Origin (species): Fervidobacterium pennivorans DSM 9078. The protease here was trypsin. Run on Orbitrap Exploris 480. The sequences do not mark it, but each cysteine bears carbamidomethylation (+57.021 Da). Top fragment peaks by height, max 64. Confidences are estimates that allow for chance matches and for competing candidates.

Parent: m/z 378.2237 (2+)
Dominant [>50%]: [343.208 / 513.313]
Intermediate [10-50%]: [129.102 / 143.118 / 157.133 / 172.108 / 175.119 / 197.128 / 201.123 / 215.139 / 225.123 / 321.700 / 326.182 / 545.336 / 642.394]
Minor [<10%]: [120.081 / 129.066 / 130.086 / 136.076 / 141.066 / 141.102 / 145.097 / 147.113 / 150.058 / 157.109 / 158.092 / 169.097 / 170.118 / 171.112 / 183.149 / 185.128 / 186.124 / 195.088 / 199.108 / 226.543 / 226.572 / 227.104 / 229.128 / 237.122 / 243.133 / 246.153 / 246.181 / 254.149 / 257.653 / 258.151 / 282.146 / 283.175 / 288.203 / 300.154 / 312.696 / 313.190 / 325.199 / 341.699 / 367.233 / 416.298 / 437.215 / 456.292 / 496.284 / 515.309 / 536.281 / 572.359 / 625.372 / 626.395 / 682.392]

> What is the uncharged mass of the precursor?
(m/z − 1.00728) × 2 = 754.433 Da.

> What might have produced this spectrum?
ELGLPAR (very strong)

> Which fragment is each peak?
141.102 internal PA-CO, 143.118 internal LG-CO, 157.109 y1-H2O+, 158.092 y1-NH3+, 169.097 internal PA, 171.112 internal LG, 175.119 y1+, 215.139 a2+, 225.123 b2-H2O+, 229.128 y2-NH3+, 243.133 b2+, 246.153 y2+, 282.146 b3-H2O+, 300.154 b3+, 325.199 y3-H2O+, 326.182 y3-NH3+, 343.208 y3+, 456.292 y4+, 496.284 y5-NH3+, 513.313 y5+, 626.395 y6+

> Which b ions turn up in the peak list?
b2 and b3.